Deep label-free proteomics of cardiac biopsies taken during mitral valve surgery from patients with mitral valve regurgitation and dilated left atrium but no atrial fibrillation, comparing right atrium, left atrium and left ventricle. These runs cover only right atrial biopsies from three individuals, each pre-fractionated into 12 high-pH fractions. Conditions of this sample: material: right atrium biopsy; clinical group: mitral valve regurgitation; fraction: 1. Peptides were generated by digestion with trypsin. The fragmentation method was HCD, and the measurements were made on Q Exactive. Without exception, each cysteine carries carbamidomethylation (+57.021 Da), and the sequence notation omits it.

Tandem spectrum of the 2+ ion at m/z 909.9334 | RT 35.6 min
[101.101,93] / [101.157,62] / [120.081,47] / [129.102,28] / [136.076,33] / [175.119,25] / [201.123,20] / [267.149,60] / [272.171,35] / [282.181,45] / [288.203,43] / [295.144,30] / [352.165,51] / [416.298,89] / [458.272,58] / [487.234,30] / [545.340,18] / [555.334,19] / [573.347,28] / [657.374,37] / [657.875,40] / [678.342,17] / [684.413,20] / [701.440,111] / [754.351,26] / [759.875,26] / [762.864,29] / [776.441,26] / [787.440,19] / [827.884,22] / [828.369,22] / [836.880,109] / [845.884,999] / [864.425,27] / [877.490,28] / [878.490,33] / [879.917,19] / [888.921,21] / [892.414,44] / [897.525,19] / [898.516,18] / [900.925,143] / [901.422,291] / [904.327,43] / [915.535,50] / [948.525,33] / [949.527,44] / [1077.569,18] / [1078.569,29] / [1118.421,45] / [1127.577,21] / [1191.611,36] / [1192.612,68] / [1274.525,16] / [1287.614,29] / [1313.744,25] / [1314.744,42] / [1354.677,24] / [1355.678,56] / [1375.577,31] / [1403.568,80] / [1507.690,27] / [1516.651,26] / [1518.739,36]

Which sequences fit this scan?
{"FFGYCNDVDRELRK": 0.99}

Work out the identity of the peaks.
y3 +LRK 416.298; y4 +E 545.340; y5 +R 701.440; y7 +VD 915.535; y7++ 458.272; y12++ 762.864; b2 +FF 295.144; b3 +G 352.165; b7 904.327; b9 +VD 1118.421; b10 +R 1274.525; b11 +E 1403.568; b12 +L 1516.651; b13++ +R 836.880; y1-H2O 129.102; y5-NH3 684.413; y7-H2O 897.525; y7-NH3 898.516; y9-NH3 1127.577; y10-NH3 1287.614; y12-NH3 1507.690; y12-NH3++ 754.351; b13-NH3++ 828.369; a2 267.149; a11 1375.577; prec-H2O++ 900.925; prec-NH3++ 901.422; internal RELR 555.334; F immonium 120.081; Y immonium 136.076
Further peaks fit a co-eluting peptide: ISVYYNEATGGKYVPR (2+, m/z 908.97): y1 175.119; b2 201.123; y2 272.171; y7 776.441; y8 877.490; y9 948.525; y10 1077.569; y11 1191.611; y12 1354.677